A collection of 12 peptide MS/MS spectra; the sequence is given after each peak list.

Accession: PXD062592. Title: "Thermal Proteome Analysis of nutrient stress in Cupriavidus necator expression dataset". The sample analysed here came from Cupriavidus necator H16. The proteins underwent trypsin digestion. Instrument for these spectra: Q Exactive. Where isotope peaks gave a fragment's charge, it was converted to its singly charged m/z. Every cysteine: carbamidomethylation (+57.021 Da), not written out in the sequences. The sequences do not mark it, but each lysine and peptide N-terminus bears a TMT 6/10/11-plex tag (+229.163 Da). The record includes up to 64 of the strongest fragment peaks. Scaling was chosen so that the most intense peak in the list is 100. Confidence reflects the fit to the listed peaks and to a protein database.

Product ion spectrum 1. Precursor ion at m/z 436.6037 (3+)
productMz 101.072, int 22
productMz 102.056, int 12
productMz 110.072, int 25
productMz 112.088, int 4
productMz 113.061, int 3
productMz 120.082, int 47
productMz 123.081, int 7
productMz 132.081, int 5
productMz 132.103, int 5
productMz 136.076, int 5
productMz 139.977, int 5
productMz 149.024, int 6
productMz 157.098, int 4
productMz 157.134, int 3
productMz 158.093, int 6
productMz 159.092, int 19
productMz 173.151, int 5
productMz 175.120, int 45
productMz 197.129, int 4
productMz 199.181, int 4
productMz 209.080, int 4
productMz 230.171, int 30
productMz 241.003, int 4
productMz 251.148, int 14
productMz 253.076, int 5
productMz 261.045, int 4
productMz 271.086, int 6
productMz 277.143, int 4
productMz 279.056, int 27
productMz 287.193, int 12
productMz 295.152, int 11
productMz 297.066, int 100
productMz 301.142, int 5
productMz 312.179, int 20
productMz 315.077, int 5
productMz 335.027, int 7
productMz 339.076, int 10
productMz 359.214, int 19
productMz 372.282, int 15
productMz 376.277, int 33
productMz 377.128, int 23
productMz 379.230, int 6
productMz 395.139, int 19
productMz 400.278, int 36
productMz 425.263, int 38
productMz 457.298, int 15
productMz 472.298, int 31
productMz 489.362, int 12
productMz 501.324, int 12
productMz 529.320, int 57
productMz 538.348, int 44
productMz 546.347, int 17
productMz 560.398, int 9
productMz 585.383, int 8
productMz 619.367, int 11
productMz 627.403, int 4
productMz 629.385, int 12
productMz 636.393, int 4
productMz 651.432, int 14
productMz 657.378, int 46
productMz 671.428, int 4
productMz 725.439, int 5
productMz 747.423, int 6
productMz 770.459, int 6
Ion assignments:
ion	m/z
y1	175.120
y2	312.179
y3	425.263
y4	538.348
y5	651.432
b1	287.193
b2	400.278
b3	529.320
b4	657.378
b5	770.459
y1-NH3	158.093
y2-NH3	295.152
a2	372.282
a3	501.324
a4	629.385
immonium Q	101.072
immonium E	102.056
immonium H	110.072
immonium R-NH3	112.088
intact tag	230.171
Likeliest peptide: GLEQILLHR
Confidence: firm
Lower-ranked matches: none found
Bond coverage: 8 of 8
Source protein: HupV protein (hoxC, Q79IP6)
Taxon: Cupriavidus necator

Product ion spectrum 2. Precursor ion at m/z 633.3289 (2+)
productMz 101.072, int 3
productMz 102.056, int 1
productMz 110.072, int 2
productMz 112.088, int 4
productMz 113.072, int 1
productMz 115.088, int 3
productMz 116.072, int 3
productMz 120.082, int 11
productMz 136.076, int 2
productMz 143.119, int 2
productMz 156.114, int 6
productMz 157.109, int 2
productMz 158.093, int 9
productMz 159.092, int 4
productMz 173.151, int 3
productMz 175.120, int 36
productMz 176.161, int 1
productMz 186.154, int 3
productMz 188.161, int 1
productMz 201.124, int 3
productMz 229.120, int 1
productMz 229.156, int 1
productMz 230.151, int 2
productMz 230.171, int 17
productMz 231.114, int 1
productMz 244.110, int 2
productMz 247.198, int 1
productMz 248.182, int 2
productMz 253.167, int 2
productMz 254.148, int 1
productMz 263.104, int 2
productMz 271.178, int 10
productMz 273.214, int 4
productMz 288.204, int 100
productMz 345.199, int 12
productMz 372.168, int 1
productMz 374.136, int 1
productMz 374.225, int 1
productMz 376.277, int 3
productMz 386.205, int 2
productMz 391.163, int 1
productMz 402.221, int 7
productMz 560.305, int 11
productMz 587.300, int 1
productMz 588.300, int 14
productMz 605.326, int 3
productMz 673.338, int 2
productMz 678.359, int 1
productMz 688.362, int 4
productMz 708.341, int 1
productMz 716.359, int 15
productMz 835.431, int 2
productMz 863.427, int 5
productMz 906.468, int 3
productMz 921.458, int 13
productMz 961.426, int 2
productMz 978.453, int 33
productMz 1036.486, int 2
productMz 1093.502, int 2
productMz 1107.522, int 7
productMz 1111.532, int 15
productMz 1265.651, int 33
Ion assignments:
ion	m/z
y1	175.120
y2	288.204
y5	678.359
y7	921.458
b1	345.199
b2	402.221
b3	588.300
b4	716.359
b5	863.427
b6	978.453
y1-H2O	157.109
y1-NH3	158.093
y2-NH3	271.178
y3-NH3	386.205
b6-NH3	961.426
a2	374.225
a3	560.305
a4	688.362
a5	835.431
prec	1265.651
int(DL-CO)	201.124
int(DL)	229.120
int(GW)	244.110
int(FD)	263.104
int(GWQ)	372.168
int(QFD)	391.163
immonium Q	101.072
immonium R-NH3	112.088
immonium F	120.082
immonium W	159.092
intact tag	230.171
Likeliest peptide: DGWQFDLR
Confidence: firm
Lower-ranked matches: none found
Bond coverage: 7 of 7
Source protein: DUF2950 domain-containing protein (H16_B2075, Q0JZG7)
Taxon: Cupriavidus necator

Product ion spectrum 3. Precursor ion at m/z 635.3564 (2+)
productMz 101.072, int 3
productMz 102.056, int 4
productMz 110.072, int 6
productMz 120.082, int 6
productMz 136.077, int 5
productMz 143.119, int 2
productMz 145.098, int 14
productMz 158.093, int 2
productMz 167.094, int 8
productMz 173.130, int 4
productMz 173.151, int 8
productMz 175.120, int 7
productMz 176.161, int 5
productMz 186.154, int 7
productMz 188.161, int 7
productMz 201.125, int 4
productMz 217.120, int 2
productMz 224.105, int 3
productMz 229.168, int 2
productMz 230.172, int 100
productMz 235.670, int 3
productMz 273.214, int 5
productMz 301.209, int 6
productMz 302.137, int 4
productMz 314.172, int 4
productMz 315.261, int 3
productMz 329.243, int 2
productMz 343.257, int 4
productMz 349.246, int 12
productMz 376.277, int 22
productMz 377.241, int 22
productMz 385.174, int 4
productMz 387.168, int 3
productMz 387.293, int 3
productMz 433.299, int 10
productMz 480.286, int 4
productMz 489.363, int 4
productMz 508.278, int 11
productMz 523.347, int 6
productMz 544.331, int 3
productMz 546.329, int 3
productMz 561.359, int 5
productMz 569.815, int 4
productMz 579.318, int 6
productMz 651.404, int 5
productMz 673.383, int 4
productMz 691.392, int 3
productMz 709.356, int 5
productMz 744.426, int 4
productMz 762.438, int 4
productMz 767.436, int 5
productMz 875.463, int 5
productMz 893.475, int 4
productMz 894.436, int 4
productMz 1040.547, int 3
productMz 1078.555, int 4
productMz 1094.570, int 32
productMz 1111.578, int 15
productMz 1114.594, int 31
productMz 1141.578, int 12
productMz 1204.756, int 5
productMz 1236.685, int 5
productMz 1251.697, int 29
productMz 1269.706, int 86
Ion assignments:
ion	m/z
y1	376.277
y2	433.299
y3	561.359
y6	893.475
b1	377.241
b4	709.356
b6	894.436
y3-NH3	544.331
a1	349.246
prec	1269.706
immonium Q	101.072
immonium F	120.082
intact tag	230.172
Likeliest peptide: FM(ox)ANQGK
Confidence: good
Lower-ranked matches: none found
Bond coverage: 4 of 6
Source protein: DUF2059 domain-containing protein (H16_A0790, Q0KDI4)
Taxon: Cupriavidus necator

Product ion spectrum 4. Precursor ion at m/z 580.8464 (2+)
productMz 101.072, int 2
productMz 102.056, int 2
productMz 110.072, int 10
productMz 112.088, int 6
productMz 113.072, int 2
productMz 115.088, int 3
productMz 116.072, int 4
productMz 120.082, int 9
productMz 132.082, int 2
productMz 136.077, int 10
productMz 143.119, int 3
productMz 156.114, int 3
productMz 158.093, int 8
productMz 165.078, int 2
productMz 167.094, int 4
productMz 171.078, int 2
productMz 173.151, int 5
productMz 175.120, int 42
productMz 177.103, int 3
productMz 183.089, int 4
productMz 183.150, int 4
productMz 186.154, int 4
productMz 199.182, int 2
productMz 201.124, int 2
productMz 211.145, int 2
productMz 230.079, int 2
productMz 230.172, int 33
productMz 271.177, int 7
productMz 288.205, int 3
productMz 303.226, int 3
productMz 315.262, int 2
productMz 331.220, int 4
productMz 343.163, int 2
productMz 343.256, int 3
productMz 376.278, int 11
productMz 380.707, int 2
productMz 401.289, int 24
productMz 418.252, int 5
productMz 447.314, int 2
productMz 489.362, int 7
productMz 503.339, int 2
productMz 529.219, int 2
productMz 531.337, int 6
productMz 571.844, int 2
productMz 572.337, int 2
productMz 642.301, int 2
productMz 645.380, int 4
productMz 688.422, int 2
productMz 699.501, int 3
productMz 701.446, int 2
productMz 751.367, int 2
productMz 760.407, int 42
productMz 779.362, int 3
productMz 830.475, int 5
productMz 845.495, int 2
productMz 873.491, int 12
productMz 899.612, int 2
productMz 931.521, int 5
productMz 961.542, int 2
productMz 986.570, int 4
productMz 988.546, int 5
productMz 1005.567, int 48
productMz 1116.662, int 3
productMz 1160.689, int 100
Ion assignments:
ion	m/z
y1	175.120
y2	288.205
y3	401.289
y7	830.475
b1	331.220
b2	418.252
b3	531.337
b4	645.380
b5	760.407
b6	873.491
b7	986.570
y1-NH3	158.093
y2-NH3	271.177
a1	303.226
a3	503.339
a6	845.495
prec-H2O(2+)	571.844
prec-NH3(2+)	572.337
prec	1160.689
int(LND)	343.163
immonium R-NH3	112.088
intact tag	230.172
Likeliest peptide: TSLNDLLR
Confidence: firm
Lower-ranked matches: none found
Bond coverage: 7 of 7
Source protein: 2,3,4,5-tetrahydropyridine-2,6-dicarboxylate N-succinyltransferase (dapD, Q0KA05)
Taxon: Cupriavidus necator

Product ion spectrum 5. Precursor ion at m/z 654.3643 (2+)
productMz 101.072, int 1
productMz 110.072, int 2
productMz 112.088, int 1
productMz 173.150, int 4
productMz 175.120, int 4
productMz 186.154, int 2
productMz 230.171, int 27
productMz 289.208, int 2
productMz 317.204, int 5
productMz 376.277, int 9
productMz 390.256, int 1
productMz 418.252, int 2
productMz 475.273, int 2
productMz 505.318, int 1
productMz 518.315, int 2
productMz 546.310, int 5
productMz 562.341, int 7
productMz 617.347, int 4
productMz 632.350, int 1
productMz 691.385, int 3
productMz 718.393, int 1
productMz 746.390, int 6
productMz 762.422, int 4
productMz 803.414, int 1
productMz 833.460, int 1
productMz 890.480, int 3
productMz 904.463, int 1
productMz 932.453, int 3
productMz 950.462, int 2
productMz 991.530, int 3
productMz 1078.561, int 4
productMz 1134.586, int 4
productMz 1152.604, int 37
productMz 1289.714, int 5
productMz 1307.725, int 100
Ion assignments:
ion	m/z
y1	376.277
y2	505.318
y3	562.341
y4	691.385
y5	762.422
y6	833.460
y7	890.480
y8	991.530
b1	317.204
b2	418.252
b3	475.273
b4	546.310
b5	617.347
b6	746.390
b7	803.414
b8	932.453
a1	289.208
a2	390.256
a4	518.315
a6	718.393
a8	904.463
prec	1307.725
intact tag	230.171
Likeliest peptide: STGAAEGEK
Confidence: firm
Lower-ranked matches: none found
Bond coverage: 8 of 8
Source protein: Protein HflC (hflC1, Q0K970)
Taxon: Cupriavidus necator

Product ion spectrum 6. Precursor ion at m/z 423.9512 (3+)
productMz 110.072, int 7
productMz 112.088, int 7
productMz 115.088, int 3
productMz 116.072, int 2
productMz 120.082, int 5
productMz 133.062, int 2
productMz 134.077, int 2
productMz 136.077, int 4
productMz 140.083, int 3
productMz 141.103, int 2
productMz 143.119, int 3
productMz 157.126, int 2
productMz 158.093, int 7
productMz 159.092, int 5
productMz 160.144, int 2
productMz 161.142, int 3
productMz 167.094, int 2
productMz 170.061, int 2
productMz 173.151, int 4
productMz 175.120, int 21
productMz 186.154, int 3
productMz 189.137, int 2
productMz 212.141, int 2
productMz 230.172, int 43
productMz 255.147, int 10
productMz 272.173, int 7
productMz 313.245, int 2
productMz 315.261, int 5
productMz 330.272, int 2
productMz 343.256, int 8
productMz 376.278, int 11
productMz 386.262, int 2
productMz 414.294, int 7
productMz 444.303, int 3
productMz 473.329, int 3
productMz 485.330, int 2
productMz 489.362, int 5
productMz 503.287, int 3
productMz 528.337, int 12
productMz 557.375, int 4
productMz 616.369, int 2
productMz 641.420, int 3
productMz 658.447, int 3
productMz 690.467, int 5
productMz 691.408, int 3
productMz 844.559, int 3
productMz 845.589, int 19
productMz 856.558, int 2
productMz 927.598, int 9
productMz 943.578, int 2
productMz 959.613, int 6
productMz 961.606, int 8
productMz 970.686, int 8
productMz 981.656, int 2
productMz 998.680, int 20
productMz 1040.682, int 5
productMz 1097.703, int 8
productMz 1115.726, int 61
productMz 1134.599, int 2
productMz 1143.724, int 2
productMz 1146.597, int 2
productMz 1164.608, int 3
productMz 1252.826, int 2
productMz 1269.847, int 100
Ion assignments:
ion	m/z
y1	175.120
y2	272.173
y5	856.558
y6	927.598
b1	343.256
b2	414.294
b3	528.337
b4	641.420
b5	998.680
y1-NH3	158.093
y2-NH3	255.147
b5-NH3	981.656
a1	315.261
a5	970.686
prec	1269.847
immonium R-NH3	112.088
intact tag	230.172
Likeliest peptide: LANLKPR
Confidence: firm
Lower-ranked matches: none found
Bond coverage: 6 of 6
Source protein: RsmB/NOP family class I SAM-dependent RNA methyltransferase (sun1, Q0K7A5)
Taxon: Cupriavidus necator

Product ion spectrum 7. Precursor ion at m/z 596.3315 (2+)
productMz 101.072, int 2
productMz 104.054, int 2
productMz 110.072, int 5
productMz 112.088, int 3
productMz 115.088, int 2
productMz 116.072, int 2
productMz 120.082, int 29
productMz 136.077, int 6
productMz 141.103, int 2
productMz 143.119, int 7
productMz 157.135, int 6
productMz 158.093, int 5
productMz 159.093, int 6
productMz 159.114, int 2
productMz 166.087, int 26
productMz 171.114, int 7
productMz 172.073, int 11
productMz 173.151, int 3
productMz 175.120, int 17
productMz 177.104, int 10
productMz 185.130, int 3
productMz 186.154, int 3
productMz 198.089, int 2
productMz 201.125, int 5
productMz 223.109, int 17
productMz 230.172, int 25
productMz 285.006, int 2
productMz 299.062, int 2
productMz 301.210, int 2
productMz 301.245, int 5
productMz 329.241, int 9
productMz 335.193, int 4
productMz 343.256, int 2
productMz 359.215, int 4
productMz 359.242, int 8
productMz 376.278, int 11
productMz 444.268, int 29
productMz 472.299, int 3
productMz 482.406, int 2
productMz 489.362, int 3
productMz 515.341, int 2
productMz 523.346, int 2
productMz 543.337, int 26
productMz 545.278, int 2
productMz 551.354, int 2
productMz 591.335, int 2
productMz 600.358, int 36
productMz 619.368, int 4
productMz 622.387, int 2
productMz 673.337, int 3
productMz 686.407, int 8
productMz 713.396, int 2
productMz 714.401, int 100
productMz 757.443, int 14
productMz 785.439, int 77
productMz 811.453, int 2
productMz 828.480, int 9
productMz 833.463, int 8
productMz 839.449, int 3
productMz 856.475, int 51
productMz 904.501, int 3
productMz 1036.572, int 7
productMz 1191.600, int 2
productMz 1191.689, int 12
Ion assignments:
ion	m/z
y1	166.087
y2	223.109
b1	329.241
b2	444.268
b3	543.337
b4	600.358
b5	714.401
b6	785.439
b7	856.475
b7-NH3	839.449
a1	301.245
a3	515.341
a5	686.407
a6	757.443
a7	828.480
int(IG-CO)	143.119
int(AI-CO)	157.135
int(IG)	171.114
int(GN)	172.073
int(AI)	185.130
immonium F	120.082
intact tag	230.172
Likeliest peptide: VDVGNAAIGF
Confidence: firm
Lower-ranked matches: none found
Bond coverage: 9 of 9
Source protein: Uncharacterized protein (H16_A2791, Q0K801)
Taxon: Cupriavidus necator

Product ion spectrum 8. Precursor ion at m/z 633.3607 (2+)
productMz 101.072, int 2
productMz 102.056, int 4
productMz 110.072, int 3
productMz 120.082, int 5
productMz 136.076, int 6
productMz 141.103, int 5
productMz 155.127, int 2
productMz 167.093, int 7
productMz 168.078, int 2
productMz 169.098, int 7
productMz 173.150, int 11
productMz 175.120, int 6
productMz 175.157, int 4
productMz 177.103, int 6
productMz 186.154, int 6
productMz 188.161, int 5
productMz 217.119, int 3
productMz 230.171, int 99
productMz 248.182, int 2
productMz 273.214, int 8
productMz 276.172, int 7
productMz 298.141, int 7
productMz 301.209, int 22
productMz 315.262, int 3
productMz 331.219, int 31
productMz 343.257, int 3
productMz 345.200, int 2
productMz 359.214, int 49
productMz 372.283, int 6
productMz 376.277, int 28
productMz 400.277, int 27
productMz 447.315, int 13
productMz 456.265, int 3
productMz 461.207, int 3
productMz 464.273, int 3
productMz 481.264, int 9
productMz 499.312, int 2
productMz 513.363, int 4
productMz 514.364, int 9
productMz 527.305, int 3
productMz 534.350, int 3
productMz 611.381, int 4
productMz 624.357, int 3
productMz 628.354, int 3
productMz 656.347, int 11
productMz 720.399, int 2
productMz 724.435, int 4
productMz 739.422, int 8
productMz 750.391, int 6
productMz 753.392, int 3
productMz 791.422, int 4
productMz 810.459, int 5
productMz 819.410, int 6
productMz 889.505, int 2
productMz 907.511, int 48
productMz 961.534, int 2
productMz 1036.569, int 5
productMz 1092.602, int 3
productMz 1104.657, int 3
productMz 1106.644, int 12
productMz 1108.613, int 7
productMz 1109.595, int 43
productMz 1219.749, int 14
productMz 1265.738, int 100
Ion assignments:
ion	m/z
y1	376.277
y2	447.315
y4	739.422
y5	810.459
y6	907.511
b1	359.214
b2	456.265
b3	527.305
b4	656.347
b5	819.410
y6-H2O	889.505
a1	331.219
a3	499.312
a4	628.354
a5	791.422
prec-H2O(2+)	624.357
int(PAE)	298.141
int(PAEY)	461.207
immonium E	102.056
immonium Y	136.076
intact tag	230.171
Likeliest peptide: EPAEYAK
Confidence: firm
Lower-ranked matches: none found
Bond coverage: 6 of 6
Source protein: Rhodanese-like domain-containing protein (H16_A0333, Q0KET7)
Taxon: Cupriavidus necator

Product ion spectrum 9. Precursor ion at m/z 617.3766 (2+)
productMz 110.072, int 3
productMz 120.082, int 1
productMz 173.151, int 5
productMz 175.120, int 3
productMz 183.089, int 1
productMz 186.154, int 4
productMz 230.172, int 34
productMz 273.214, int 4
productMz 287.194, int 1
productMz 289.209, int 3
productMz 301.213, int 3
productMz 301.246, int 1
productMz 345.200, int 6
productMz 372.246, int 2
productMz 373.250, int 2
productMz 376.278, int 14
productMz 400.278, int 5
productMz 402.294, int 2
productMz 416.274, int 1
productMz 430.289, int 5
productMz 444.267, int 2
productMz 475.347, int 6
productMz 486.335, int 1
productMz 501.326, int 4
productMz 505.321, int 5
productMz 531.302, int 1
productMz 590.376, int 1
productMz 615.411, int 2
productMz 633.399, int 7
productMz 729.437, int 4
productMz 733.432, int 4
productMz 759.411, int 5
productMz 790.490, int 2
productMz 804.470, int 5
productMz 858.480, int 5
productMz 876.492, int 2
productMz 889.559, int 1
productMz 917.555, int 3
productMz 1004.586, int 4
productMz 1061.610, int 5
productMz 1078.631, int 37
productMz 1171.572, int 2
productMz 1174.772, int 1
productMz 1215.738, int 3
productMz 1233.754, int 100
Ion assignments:
ion	m/z
y1	376.278
y2	475.347
y3	590.376
y5	790.490
y6	889.559
b1	345.200
b2	444.267
b3	531.302
b5	759.411
b6	858.480
a2	416.274
prec	1233.754
intact tag	230.172
Likeliest peptide: DVSLDVK
Confidence: good
Lower-ranked matches: none found
Bond coverage: 6 of 6

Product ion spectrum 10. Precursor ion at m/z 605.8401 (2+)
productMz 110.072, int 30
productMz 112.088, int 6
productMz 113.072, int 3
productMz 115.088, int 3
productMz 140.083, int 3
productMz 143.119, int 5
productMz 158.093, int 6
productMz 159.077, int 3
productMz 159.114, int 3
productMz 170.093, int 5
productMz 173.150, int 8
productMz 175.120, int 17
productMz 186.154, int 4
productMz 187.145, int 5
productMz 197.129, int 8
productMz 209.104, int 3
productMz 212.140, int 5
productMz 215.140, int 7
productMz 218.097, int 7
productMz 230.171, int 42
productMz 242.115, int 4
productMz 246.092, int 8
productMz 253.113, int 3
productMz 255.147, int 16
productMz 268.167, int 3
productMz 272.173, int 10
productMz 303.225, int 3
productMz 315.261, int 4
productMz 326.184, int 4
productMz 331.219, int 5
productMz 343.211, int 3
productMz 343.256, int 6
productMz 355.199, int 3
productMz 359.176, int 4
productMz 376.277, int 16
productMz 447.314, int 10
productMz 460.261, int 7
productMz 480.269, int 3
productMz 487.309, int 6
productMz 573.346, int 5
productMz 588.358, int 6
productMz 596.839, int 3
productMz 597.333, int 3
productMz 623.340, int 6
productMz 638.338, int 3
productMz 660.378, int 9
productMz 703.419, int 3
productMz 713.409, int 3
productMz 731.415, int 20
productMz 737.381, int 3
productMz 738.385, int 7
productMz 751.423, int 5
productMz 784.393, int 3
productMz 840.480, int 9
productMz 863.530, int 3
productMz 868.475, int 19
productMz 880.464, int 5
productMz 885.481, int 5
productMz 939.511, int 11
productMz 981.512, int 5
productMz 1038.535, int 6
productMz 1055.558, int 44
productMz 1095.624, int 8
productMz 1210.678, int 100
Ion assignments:
ion	m/z
y1	175.120
y2	272.173
y3	343.211
y4	480.269
y6	638.338
y7	751.423
y8	880.464
b1	331.219
b2	460.261
b3	573.346
b4	660.378
b5	731.415
b6	868.475
b7	939.511
y1-NH3	158.093
y2-NH3	255.147
y3-NH3	326.184
b5-H2O	713.409
a1	303.225
a5	703.419
a6	840.480
prec-H2O(2+)	596.839
prec-NH3(2+)	597.333
prec	1210.678
immonium H	110.072
immonium R-NH3	112.088
intact tag	230.171
Likeliest peptide: TELSAHAPR
Confidence: firm
Lower-ranked matches: none found
Bond coverage: 8 of 8
Source protein: Polyribonucleotide nucleotidyltransferase (pnp, Q0KCT4)
Taxon: Cupriavidus necator

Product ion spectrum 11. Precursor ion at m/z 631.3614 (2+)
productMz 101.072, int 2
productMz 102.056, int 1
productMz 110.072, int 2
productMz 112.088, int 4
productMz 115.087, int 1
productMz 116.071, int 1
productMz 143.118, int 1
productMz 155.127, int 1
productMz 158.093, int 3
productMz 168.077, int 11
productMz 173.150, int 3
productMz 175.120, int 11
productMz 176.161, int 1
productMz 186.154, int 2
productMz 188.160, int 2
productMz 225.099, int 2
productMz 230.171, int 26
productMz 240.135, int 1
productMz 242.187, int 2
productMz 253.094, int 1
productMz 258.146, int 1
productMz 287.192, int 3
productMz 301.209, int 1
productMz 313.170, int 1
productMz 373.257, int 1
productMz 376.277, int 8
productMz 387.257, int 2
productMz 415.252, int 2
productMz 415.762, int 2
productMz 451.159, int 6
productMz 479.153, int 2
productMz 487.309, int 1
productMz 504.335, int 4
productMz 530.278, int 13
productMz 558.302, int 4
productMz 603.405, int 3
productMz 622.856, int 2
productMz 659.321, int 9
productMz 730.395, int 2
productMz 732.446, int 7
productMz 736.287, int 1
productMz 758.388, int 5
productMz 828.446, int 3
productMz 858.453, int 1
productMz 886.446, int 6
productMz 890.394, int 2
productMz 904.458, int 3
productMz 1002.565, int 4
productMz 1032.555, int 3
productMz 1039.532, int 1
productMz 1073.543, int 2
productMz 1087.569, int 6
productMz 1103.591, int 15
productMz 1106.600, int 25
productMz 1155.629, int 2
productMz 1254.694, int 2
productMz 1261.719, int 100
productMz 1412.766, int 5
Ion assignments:
ion	m/z
y1	376.277
y2	504.335
y3	603.405
y4	732.446
b1	287.192
b2	415.252
b3	530.278
b4	659.321
b5	758.388
b6	886.446
y2-NH3	487.309
a2	387.257
a5	730.395
a6	858.453
prec-NH3(2+)	622.856
prec	1261.719
immonium Q	101.072
immonium E	102.056
intact tag	230.171
Likeliest peptide: GQDEVQK
Confidence: firm
Lower-ranked matches: none found
Bond coverage: 6 of 6
Source protein: Ribosome-recycling factor (frr, Q0KA19)
Taxon: Cupriavidus necator

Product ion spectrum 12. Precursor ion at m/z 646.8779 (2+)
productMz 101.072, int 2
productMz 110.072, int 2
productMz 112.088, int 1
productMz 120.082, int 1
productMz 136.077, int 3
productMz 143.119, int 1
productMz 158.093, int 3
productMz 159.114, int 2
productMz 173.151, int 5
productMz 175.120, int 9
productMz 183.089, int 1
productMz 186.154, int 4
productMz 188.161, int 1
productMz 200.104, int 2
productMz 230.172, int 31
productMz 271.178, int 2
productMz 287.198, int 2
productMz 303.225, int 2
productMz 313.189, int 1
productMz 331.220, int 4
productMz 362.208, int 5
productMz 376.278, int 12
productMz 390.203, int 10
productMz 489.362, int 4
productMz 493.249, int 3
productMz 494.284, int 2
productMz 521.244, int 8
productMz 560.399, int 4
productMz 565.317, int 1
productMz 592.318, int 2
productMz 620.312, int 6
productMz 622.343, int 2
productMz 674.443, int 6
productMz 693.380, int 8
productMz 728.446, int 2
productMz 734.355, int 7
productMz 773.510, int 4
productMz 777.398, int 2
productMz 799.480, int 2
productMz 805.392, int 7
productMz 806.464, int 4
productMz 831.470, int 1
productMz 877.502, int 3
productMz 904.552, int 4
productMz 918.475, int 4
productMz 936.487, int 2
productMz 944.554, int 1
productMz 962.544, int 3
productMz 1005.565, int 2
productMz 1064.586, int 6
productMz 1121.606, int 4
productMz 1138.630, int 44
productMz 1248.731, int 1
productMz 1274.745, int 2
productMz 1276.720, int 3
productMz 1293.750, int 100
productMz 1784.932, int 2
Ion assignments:
ion	m/z
y1	175.120
y7	728.446
y8	799.480
y9	962.544
b1	331.220
b2	494.284
b3	565.317
b4	622.343
b5	693.380
b6	806.464
b7	877.502
b8	1005.565
y1-NH3	158.093
y2-NH3	271.178
a1	303.225
immonium Q	101.072
immonium R-NH3	112.088
immonium Y	136.077
intact tag	230.172
Likeliest peptide: TYAGAIAQIR
Confidence: good
Lower-ranked matches: none found
Bond coverage: 9 of 9
Source protein: ABC transporter substrate-binding protein (ttg2D, Q0K680)
Taxon: Cupriavidus necator